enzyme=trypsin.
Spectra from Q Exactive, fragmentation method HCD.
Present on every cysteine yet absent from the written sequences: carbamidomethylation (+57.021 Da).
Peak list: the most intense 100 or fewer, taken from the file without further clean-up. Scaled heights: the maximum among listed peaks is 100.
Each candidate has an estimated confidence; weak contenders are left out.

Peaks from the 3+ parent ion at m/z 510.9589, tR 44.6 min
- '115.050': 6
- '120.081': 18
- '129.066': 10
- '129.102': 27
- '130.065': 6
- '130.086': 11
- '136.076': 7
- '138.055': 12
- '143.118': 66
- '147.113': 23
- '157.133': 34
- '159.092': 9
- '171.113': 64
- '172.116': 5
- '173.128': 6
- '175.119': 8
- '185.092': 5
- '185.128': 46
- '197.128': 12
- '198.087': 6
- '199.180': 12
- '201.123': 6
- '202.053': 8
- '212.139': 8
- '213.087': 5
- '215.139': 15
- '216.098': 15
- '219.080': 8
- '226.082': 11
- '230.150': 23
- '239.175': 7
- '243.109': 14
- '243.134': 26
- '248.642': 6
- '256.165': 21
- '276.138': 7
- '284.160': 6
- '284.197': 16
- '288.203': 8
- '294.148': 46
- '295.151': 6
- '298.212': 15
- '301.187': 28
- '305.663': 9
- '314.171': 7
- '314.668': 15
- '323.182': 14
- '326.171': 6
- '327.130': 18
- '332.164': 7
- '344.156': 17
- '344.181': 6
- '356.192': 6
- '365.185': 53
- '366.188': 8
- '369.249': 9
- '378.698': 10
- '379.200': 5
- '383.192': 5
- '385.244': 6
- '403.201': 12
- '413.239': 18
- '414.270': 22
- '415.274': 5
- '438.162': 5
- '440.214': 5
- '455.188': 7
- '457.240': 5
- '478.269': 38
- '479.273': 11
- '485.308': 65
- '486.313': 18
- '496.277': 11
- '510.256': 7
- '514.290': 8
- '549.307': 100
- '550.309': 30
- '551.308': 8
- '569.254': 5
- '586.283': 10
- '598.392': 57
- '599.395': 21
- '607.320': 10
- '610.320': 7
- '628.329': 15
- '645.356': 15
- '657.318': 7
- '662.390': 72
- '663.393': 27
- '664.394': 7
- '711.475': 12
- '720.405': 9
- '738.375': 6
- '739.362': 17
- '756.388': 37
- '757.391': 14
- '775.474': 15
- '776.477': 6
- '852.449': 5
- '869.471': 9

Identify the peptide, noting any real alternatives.
* VALETNQLIALAM[Oxidation]K - 0.99

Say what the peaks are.
147.113: y1 +K
294.148: y2 +M[Oxidation]
365.185: y3 +A
478.269: y4 +L
549.307: y5 +A
662.390: y6 +I
775.474: y7 +L
171.113: b2 +VA
284.197: b3 +L
413.239: b4 +E
514.290: b5 +T
628.329: b6 +N
756.388: b7 +Q
869.471: b8 +L
129.102: y1-18
130.086: y1-17
230.150: y2-64
276.138: y2-18
301.187: y3-64
414.270: y4-64
485.308: y5-64
598.392: y6-64
323.182: y6-17^2
711.475: y7-64
496.277: b5-18
610.320: b6-18
738.375: b7-18
739.362: b7-17
852.449: b8-17
143.118: a2
385.244: a4
157.133: AL-28 internal
185.128: AL internal
198.087: TN-18 internal
215.139: LE-28 internal
216.098: TN internal
219.080: AM[Oxidation] internal
243.109: NQ internal
243.134: LE internal
256.165: ALA internal
298.212: LIA internal
314.171: ALE internal
326.171: LET-18 internal
332.164: LAM[Oxidation] internal
344.156: TNQ internal
344.181: LET internal
356.192: NQL internal
369.249: IALA internal
403.201: ALAM[Oxidation] internal
457.240: TNQL internal
172.116: b2 M+1
295.151: y2 M+1
366.188: y3 M+1
415.274: y4-64 M+1
479.273: y4 M+1
486.313: y5-64 M+1
550.309: y5 M+1
551.308: y5 M+2
599.395: y6-64 M+1
663.393: y6 M+1
664.394: y6 M+2
757.391: b7 M+1
776.477: y7 M+1